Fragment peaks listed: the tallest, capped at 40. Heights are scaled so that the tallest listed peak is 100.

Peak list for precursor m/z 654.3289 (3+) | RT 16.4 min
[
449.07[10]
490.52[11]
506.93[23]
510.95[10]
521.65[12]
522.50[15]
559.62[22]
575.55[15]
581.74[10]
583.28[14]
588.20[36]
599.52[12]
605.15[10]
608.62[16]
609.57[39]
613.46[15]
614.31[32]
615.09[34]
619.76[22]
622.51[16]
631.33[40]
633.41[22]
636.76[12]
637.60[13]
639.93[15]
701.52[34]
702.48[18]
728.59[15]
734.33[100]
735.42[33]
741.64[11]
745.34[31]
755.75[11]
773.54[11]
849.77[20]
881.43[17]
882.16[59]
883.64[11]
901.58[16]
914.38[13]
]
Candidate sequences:
  FRDEADPTQGVDAQVGKK (90%)
Formula: C83H133N25O30 | Theoretical neutral mass: 1959.9650 Da | Error: -0.1 ppm | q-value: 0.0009 | Neutral mass: 1959.965 Da | Order not fixed by the main ion series: F1-D6, P7-Q9, G10-V11, D12-K18
Peaks accounted for: 559.62 [b10++ or y5] | 613.46 [y6-NH3] | 614.31 [y12++] | 734.33 [b6] | 735.42 [b6 iso1] | 745.34 [y7] | 901.58 [y9] | 914.38 [b8-H2O]

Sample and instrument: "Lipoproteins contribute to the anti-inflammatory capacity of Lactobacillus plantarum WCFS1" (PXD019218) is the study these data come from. The analysed material came from Lactiplantibacillus plantarum WCFS1. Recorded for this sample: strain: WCFS1; material: culture supernatant proteins; medium: chemically defined medium; extract: TCA precipitation, SDS-PAGE gel slices; genotype: lgt deletion mutant; fraction: gel slice 5. Protease used: trypsin. Fragmentation by CID; spectra measured on LTQ Orbitrap. Fragment m/z values are accurate only to about 0.5.